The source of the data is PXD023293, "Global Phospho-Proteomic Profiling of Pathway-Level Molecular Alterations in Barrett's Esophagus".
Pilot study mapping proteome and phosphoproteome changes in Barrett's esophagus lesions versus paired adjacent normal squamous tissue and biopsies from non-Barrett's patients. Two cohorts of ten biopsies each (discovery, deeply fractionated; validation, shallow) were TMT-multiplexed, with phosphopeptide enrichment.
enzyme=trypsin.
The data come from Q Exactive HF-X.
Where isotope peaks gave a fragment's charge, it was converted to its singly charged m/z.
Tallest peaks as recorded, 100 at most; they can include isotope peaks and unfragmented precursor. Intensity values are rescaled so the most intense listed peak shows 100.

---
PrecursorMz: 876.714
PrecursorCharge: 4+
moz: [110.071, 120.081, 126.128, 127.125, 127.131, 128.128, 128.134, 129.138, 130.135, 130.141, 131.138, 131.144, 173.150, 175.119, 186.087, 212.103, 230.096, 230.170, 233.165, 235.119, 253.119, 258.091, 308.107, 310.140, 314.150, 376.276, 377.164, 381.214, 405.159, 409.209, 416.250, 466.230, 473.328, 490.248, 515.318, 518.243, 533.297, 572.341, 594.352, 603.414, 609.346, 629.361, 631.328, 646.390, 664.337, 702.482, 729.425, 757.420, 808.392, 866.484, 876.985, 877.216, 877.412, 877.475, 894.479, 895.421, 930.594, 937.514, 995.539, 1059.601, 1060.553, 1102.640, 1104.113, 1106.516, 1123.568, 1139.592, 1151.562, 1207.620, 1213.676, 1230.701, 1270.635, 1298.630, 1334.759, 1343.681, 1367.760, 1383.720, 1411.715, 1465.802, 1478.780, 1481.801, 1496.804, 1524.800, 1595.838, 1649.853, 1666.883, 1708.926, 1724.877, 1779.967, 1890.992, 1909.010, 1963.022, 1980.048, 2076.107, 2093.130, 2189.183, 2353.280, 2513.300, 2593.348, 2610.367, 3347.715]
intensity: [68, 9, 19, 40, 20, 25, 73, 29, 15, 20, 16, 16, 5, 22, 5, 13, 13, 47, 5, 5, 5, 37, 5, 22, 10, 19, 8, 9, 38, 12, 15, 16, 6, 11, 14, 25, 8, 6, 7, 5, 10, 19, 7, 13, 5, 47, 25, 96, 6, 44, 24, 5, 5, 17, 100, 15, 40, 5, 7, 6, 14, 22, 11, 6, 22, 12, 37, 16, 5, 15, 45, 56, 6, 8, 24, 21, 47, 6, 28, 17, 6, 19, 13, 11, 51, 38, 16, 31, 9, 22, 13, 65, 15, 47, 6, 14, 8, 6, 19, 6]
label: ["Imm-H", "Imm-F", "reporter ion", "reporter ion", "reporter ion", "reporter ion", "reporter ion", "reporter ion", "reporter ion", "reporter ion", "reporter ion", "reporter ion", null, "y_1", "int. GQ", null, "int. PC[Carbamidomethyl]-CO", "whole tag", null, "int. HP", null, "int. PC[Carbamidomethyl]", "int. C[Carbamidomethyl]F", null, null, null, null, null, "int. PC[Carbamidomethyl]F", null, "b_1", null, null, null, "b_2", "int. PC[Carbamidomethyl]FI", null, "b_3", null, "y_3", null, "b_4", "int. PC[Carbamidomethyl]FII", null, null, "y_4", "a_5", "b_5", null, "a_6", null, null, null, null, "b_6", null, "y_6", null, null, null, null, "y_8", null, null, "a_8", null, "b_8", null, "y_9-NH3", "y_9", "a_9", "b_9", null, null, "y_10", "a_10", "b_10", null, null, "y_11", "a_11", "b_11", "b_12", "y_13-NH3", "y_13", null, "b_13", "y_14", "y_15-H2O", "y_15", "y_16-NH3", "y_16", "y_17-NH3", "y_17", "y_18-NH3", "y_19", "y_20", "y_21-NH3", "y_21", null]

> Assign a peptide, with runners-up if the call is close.
[TMT6plex]-WVGGQHPC[Carbamidomethyl]FIIAEIGQNHQGDLDVAK[TMT6plex]R
Confidence in the match: firm